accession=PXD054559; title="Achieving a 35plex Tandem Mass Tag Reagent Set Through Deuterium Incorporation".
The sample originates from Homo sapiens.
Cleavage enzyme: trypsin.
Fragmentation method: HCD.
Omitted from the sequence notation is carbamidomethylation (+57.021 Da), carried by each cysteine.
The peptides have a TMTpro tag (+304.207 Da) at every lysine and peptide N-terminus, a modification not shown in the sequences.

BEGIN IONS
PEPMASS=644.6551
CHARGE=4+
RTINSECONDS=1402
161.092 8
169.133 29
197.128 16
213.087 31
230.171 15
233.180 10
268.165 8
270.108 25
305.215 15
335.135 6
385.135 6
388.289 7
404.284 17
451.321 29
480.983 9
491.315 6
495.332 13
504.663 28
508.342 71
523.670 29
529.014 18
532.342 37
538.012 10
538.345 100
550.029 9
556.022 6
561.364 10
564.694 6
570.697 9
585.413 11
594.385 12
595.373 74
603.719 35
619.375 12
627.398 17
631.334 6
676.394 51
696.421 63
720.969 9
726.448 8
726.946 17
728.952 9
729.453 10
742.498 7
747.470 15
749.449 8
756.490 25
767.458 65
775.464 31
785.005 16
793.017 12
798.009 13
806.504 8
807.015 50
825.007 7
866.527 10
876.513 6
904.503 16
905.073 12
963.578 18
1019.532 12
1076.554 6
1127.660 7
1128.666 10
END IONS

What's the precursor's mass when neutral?
2574.591 Da. Working: subtract the proton mass 1.00728 from the m/z, then multiply by 4.

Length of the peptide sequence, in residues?
Residues: 14.

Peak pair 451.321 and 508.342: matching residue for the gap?
The gap is 57.021, which matches glycine (G), residue mass 57.021.

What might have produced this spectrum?
1) KKPSSATPVATSGK, 99%

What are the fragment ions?
538.35 (b7+++) | 595.37 (y3) | 508.34 (y2) | 767.46 (y5) | 696.42 (y4) | 807.02 (b7++) | 603.72 (b9+++) | 451.32 (y1) | 169.13 (int(PV-CO)) | 504.66 (b6+++) | 756.49 (b6++) | 963.58 (y7) | 627.40 (b10+++) | 197.13 (int(PV)) | 305.22 (whole tag) | 798.01 (b7-H2O++) | 905.07 (b9++) | 585.41 (b2++) | 866.53 (y6) | 720.97 (b5++) | 570.70 (b8+++) | 480.98 (b5+++) | 268.17 (int(PVA)) | 749.45 (y5-H2O) | 491.32 (y2-NH3)

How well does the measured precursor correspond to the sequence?
Compared with the calculated m/z (644.6536), the error amounts to +2.4 ppm.